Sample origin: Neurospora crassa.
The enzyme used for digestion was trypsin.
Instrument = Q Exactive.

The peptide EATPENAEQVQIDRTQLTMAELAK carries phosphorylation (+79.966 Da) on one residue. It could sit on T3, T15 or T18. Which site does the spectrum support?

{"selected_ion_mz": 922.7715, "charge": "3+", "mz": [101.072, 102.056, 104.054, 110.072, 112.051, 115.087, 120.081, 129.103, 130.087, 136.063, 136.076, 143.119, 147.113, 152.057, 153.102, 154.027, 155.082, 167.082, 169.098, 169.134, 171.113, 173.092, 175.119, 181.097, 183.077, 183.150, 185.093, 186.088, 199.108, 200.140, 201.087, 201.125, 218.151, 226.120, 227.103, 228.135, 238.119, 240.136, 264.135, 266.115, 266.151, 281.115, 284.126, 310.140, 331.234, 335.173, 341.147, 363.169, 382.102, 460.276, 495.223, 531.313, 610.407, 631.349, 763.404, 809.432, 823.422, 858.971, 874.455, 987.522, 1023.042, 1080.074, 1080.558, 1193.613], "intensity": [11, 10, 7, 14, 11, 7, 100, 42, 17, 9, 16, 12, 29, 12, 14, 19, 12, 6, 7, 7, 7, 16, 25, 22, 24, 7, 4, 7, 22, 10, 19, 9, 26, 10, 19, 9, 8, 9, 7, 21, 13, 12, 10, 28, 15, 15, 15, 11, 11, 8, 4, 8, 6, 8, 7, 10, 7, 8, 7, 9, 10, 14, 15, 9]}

The modification resides on T3; written in full, EAT(ph)PENAEQVQIDRTQLTMAELAK. Fits T3, not T15: b3 at 382.102, y14++ at 809.432 and y19++ at 1080.074. b3 at 382.102, y14++ at 809.432 and y19++ at 1080.074: consistent with T3, not with T18.

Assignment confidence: 99%
Peak assignments: 129.103 -> y1-H2O, 147.113 -> y1, 218.151 -> y2, 183.077 -> b2-H2O, 201.087 -> b2, 130.087 -> y1-NH3, 173.092 -> a2, 341.147 -> internal PEN, 331.234 -> y3, 1080.074 -> y19++, 101.072 -> immonium Q, 382.102 -> b3, 102.056 -> a1, 284.126 -> b3-H3PO4, 200.140 -> y2-H2O, 809.432 -> y14++, 1023.042 -> y18++, 201.125 -> y2-NH3, 987.522 -> y17++, 531.313 -> y5, 631.349 -> y11++, 858.971 -> y15++, 460.276 -> y4, 104.054 -> immonium M, 763.404 -> y7